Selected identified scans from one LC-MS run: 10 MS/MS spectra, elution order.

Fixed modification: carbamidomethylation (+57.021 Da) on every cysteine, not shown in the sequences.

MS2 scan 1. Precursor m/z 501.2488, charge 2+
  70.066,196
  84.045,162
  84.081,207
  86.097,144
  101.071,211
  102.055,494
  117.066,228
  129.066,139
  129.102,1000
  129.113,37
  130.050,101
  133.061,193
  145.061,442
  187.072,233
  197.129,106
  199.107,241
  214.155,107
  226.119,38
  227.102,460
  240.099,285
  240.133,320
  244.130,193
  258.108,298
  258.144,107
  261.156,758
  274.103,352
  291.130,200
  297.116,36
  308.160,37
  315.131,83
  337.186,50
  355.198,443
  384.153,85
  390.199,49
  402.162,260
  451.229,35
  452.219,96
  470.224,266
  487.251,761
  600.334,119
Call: SGEQIPEKN
Probability: 99%
Order taken from the database: S1-G2
Labelled peaks: 70.066: P immonium, 84.045: E-H2O immonium, 84.081: K-NH3 immonium, 86.097: L/I immonium, 101.071: Q immonium, 102.055: E immonium, 117.066: a2, 133.061: y1, 145.061: b2, 187.072: GE internal, 199.107: PE-CO internal, 227.102: PE internal, 240.099: EQ-H2O internal, 240.133: EK-H2O internal, 244.130: y4 2+, 258.108: EQ internal, 258.144: EK internal, 261.156: y2, 274.103: b3, 315.131: GEQ internal, 337.186: PEK-H2O internal, 355.198: PEK internal, 384.153: b4-H2O, 390.199: y3, 402.162: b4, 470.224: y4-NH3, 487.251: y4, 600.334: y5

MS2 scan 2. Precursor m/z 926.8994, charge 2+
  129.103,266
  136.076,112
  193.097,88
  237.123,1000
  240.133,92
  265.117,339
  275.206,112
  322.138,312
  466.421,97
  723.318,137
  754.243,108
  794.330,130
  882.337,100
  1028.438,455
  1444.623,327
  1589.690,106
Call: TYGSPTMSPHCDDEKK
Probability: 90%
Order taken from the database: T1-Y2, P5-S8, P9-H10, C11-E14
Labelled peaks: 129.103: y1-H2O, 136.076: Y immonium, 237.123: a2, 265.117: b2, 275.206: y2, 322.138: b3, 754.243: PHCDDE internal, 794.330: y6, 1028.438: y8, 1444.623: y12

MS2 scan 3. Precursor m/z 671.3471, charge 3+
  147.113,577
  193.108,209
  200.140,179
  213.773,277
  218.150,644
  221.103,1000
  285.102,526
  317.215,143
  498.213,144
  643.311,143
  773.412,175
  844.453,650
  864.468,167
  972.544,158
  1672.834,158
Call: M(ox)HGGVAKDDLKAENAAAVAK
Probability: 90%
Order taken from the database: M1-H2, G3-V5, A6-L10, E13-A17
Labelled peaks: 147.113: y1, 200.140: y2-H2O, 218.150: y2, 221.103: b2-CH4SO, 285.102: b2, 317.215: y3, 498.213: b5, 773.412: y8, 844.453: y9, 864.468: y18 2+, 972.544: y10

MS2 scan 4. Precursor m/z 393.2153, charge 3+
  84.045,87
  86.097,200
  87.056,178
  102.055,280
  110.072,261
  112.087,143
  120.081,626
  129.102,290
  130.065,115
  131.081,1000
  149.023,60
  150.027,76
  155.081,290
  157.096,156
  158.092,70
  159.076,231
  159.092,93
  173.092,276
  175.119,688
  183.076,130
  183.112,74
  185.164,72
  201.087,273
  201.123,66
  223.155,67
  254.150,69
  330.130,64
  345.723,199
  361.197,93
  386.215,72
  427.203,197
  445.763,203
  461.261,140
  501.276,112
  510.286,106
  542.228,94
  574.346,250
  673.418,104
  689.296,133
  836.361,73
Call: SAEAEVLFRR
Probability: 90%
Order taken from the database: S1-A2, A4-E5, V6-R9
Labelled peaks: 84.045: E-H2O immonium, 86.097: L/I immonium, 102.055: E immonium, 112.087: R-NH3 immonium, 120.081: F immonium, 131.081: a2, 158.092: y1-NH3, 159.076: b2, 173.092: AE-CO internal, 175.119: y1, 183.076: AE-H2O internal, 201.087: AE internal, 330.130: EAE internal, 345.723: y5 2+, 445.763: y7 2+, 461.261: y3-NH3, 501.276: y8-H2O 2+, 510.286: y8 2+, 574.346: y4-NH3, 673.418: y5-NH3
Looks chimeric with: SPGVFFDHDR/3 at m/z 392.85, with 427.203: y3, 542.228: y4, 689.296: y5, 836.361: y6

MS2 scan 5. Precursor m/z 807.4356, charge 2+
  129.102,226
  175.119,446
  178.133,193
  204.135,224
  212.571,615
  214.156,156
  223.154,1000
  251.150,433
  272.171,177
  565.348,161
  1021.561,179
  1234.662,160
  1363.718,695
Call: HIENVELVDYKVR
Probability: 90%
Order taken from the database: H1-I2, N4-V5, E6-D9, Y10-V12
Labelled peaks: 175.119: y1, 223.154: a2, 251.150: b2, 565.348: y4, 1021.561: y8, 1234.662: y10, 1363.718: y11

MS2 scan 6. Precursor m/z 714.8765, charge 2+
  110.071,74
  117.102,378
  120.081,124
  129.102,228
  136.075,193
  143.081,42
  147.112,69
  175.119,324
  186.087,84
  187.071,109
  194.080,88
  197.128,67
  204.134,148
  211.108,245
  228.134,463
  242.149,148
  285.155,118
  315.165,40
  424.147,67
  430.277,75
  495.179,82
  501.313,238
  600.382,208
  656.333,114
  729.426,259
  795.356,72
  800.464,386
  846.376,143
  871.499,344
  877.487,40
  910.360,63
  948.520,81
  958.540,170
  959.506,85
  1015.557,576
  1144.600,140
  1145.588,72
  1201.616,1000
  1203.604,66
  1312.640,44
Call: VQGEGSAAEVAAAIR
Probability: 99%
Order taken from the database: V1-Q2, A12-I14
Labelled peaks: 143.081: AA internal, 175.119: y1, 186.087: QG internal, 187.071: GE internal, 211.108: b2-NH3, 228.134: b2, 242.149: VAA internal, 285.155: b3, 430.277: y4, 501.313: y5, 600.382: y6, 656.333: y14-H2O 2+, 729.426: y7, 800.464: y8, 871.499: y9, 958.540: y10, 1015.557: y11, 1144.600: y12, 1201.616: y13, 1312.640: y14-NH3

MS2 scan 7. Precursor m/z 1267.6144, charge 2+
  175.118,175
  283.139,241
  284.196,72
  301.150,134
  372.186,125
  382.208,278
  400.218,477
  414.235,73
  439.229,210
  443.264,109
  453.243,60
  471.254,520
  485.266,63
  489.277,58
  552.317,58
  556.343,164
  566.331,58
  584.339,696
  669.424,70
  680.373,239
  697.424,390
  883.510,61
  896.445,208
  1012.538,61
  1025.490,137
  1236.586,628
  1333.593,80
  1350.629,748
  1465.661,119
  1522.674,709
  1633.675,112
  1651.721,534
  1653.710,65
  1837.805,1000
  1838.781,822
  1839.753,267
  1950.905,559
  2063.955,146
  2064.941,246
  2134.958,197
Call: GDKVAIIWEGDNPNESEQITYR
Probability: 99%
Order taken from the database: G1-K3, P13-N14, S16-E17, T20-Y21
Labelled peaks: 175.118: y1, 283.139: b3-H2O, 284.196: VAI internal, 301.150: b3, 382.208: b4-H2O, 400.218: b4, 414.235: DKVA internal, 439.229: y3, 443.264: a5, 453.243: b5-H2O, 471.254: b5, 552.317: y4, 556.343: a6, 566.331: b6-H2O, 584.339: b6, 680.373: y5, 697.424: b7, 883.510: b8, 896.445: y7, 1012.538: b9, 1025.490: y8, 1236.586: y10, 1333.593: y11-NH3, 1350.629: y11, 1465.661: y12, 1522.674: y13, 1651.721: y14, 1837.805: y15, 1950.905: y16, 2063.955: y17, 2064.941: y17 isotope

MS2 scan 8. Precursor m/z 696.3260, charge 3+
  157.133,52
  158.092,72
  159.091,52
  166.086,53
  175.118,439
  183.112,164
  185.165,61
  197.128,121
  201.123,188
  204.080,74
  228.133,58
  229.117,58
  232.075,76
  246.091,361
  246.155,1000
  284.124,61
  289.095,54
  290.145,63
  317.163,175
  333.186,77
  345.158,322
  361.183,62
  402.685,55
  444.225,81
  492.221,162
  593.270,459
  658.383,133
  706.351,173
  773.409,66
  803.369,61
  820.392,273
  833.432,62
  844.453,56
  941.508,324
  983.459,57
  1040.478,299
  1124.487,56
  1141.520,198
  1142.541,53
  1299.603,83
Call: GGMVVICAGTTGYNLTMDAR
Probability: 99%
Order taken from the database: G1-M3, I6-A8, G9-T10
Labelled peaks: 158.092: y1-NH3, 175.118: y1, 204.080: CA-CO internal, 228.133: NL internal, 232.075: CA internal, 246.091: b3, 246.155: y2, 289.095: CAG internal, 317.163: a4, 345.158: b4, 361.183: y3, 444.225: b5, 492.221: y4, 593.270: y5, 706.351: y6, 803.369: y7-NH3, 820.392: y7, 983.459: y8, 1040.478: y9, 1124.487: y10-NH3, 1141.520: y10, 1299.603: y12

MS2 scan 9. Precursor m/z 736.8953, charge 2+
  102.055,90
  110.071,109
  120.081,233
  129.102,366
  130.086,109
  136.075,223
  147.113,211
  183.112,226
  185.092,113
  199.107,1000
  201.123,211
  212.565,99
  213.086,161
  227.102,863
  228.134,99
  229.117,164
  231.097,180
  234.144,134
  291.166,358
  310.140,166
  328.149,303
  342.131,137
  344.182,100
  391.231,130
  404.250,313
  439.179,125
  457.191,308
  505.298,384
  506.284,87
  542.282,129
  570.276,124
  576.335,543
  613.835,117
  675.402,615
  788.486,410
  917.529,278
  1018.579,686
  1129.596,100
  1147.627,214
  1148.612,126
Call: LDPETEIVATLGSK
Probability: 99%
Order taken from the database: L1-D2
Labelled peaks: 102.055: E immonium, 129.102: y1-H2O, 130.086: y1-NH3, 147.113: y1, 185.092: DP-CO internal, 199.107: PE-CO internal, 201.123: a2, 213.086: DP internal, 227.102: PE internal, 229.117: b2, 231.097: ET internal, 234.144: y2, 291.166: y3, 310.140: PET-H2O internal, 328.149: PET internal, 342.131: DPE internal, 344.182: TEI internal, 404.250: y4, 457.191: PETE internal, 505.298: y5, 570.276: PETEI internal, 576.335: y6, 613.835: y12-H2O 2+, 675.402: y7, 788.486: y8, 917.529: y9, 1018.579: y10, 1147.627: y11

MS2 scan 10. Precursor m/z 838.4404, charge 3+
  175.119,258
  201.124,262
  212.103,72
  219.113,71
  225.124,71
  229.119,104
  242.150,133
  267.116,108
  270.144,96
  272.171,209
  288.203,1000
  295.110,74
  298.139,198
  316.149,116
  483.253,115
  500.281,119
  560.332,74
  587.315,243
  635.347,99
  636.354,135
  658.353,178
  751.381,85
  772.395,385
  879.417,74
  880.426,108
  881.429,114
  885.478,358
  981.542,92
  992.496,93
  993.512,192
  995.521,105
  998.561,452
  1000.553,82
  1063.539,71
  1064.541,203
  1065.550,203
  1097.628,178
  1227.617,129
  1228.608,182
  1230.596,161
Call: LQSSLAVSADGSNWVLLNASPDIR
Probability: 90%
Order taken from the database: L1-Q2, S3-N13, P21-D22
Labelled peaks: 175.119: y1, 201.124: SL internal, 225.124: b2-NH3, 242.150: b2, 288.203: y2, 483.253: y4-NH3, 500.281: y4, 587.315: y5, 658.353: y6, 772.395: y7, 885.478: y8, 981.542: y9-NH3, 998.561: y9, 1097.628: y10, 1230.596: b13
Looks chimeric with: DLSMYALEDYTVPR/2 at m/z 836.90, with 229.119: b2, 272.171: y2, 316.149: b3, 635.347: y5, 879.417: y7, 1063.539: y9

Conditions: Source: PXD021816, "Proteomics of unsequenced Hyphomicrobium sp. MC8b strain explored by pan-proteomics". Taxon: Hyphomicrobium sp. MC8b. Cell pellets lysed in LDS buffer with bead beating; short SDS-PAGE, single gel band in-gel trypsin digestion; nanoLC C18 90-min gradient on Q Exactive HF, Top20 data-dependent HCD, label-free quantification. Conditions of this sample: strain: MC8b; material: cells; medium: mineral minimal medium; time: exponential phase; genome: PRJEB40967. The digest was prepared with trypsin. Note that the instrument was Q Exactive HF.